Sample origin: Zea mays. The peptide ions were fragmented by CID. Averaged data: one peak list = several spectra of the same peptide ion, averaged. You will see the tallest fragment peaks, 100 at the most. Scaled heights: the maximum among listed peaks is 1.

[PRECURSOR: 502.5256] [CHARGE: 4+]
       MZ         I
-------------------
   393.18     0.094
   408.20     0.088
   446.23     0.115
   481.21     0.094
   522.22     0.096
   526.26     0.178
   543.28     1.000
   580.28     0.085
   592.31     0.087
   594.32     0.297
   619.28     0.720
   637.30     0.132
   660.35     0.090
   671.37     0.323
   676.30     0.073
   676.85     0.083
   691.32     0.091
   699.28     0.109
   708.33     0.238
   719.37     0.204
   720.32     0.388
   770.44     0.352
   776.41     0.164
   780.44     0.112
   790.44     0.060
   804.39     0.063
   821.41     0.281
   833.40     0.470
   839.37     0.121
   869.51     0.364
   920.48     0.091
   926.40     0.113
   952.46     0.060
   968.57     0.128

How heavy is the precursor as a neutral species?
2006.073 Da, the result of (m/z minus 1.00728) times 4.

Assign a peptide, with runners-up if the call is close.
SMTQHNVGALVVVKPGQNK
Confidence: 0.99

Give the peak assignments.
{"int HNVG": 408.20, "y4": 446.23, "int TQHN": 481.21, "y5-NH3": 526.26, "y5": 543.28, "y6": 671.37, "b6": 699.28, "y7": 770.44, "y15²⁺": 780.44, "y8": 869.51, "b9": 926.40, "y9": 968.57}

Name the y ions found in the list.
y4, y5, y6, y7, y8, y9 and y15.

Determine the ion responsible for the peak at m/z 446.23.
The peak at m/z 446.23 is y4: the last 4 residues (GQNK), charge 1+.

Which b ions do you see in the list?
b6 and b9.